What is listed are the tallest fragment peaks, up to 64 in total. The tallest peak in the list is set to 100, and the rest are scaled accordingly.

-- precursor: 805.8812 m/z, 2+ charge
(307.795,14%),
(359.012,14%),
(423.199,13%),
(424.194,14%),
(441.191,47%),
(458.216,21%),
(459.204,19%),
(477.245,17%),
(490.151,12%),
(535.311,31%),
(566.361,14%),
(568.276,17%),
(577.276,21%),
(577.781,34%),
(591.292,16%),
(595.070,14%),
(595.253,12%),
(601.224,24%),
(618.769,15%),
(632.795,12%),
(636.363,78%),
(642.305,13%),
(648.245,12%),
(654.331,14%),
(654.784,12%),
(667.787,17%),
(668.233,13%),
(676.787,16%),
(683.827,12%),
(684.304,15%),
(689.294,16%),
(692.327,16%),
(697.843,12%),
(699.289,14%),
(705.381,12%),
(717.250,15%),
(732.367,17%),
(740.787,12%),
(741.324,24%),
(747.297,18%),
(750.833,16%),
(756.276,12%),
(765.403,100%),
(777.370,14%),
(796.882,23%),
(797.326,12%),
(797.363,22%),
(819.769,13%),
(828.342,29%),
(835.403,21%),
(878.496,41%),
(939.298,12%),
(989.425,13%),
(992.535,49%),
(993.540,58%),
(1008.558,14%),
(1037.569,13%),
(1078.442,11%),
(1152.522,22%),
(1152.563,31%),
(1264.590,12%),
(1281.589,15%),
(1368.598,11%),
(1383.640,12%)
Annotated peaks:
mz,ion
441.19,b(4)-H2O
458.22,int. NIET
459.20,b(4)
535.31,y(4)
568.28,y(9)-NH3++
601.22,b(5)-H2O
632.80,y(10)-NH3++
636.36,y(5)
732.37,y(12)-H2O++
765.40,y(6)
796.88,precursor-H2O++
797.36,precursor-NH3++
828.34,b(7)-H2O
878.50,y(7)
992.54,y(8)
993.54,y(8) 13C
1152.56,y(9)
1264.59,y(10)-NH3
1281.59,y(10)
Putative IDs:
- EVTEC[Carbamidomethyl]NIETQFLK (firm)
Monoisotopic mass: 1609.7658 Da
Share of listed intensity explained: 49%
Backbone bonds with an ion: 7 of 12
Measured neutral mass: 1609.748 Da

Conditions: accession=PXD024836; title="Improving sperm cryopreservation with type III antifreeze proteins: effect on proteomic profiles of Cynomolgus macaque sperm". Recorded for this sample: organism: Macaca fascicularis; material: sperm. The digestion used trypsin. Tandem mass spectra were obtained on timsTOF Pro.